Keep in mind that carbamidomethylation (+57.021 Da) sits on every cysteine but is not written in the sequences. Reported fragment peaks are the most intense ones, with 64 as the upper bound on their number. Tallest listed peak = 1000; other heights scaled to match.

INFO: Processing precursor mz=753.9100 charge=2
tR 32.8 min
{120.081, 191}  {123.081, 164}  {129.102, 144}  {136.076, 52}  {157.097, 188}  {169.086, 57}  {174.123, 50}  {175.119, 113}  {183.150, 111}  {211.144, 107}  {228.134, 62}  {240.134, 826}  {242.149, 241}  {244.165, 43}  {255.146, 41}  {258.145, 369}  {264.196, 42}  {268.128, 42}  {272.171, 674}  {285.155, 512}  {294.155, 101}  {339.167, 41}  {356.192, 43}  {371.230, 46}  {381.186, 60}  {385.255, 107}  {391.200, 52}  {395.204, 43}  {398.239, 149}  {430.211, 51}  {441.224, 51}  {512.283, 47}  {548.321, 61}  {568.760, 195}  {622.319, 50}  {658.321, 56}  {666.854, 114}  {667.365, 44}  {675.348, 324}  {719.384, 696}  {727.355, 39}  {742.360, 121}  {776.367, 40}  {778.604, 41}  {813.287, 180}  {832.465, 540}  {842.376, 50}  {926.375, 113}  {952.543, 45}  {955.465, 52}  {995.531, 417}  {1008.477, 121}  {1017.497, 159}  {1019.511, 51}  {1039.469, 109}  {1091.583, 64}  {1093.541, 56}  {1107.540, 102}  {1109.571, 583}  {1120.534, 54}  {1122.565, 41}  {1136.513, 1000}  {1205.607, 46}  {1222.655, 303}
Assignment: [Carbamyl]-LQLNYLGNYIPR
Posterior probability: 0.99
Mods: carbamylation on the N-terminus; Formula: C69H107N19O19; Mass error: +4.2 ppm; From protein: Procollagen-lysine,2-oxoglutarate 5-dioxygenase 1 (PLOD1, Q02809); Position in protein: 248-259; Species: Homo sapiens
Peak identities: 175.119 y1 | 272.171 y2 | 385.255 y3 | 548.321 y4 | 719.384 y6 | 832.465 y7 | 995.531 y8 | 1109.571 y9 | 1222.655 y10 | 157.097 b1 | 285.155 b2 | 398.239 b3 | 512.283 b4 | 675.348 b5 | 1122.565 b9 | 255.146 y2-17 | 268.128 b2-17 | 658.321 b5-17 | 129.102 a1 | 183.150 int. IP-28 | 211.144 int. IP | 228.134 int. LN | 242.149 int. QL | 356.192 int. QLN | 391.200 int. LNY | 136.076 immonium Y

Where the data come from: The sample originates from Homo sapiens. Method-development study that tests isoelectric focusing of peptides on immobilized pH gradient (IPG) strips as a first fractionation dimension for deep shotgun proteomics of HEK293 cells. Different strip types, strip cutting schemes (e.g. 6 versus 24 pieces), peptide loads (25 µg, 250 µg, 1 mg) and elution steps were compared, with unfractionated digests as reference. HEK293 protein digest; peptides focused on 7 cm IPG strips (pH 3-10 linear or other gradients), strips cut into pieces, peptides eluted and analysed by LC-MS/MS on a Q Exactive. Proteins were subjected to digestion with trypsin. The experiment used HCD for fragmentation.